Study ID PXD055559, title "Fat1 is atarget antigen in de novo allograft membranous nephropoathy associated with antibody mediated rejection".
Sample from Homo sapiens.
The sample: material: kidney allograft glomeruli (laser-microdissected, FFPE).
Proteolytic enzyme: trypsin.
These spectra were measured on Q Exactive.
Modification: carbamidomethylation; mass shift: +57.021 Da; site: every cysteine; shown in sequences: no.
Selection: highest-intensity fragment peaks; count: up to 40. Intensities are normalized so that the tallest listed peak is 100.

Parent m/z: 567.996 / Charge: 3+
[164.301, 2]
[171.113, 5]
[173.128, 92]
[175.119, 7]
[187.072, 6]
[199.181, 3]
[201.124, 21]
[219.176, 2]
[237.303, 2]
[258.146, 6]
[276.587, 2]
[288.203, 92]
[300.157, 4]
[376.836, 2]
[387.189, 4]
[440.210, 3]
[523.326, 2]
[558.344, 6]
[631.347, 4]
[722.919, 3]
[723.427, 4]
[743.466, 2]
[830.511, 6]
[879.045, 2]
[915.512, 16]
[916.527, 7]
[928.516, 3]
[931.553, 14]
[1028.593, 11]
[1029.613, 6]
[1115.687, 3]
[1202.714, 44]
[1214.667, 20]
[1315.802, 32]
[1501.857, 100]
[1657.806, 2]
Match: no reliable match
Observed mass: 1700.966 Da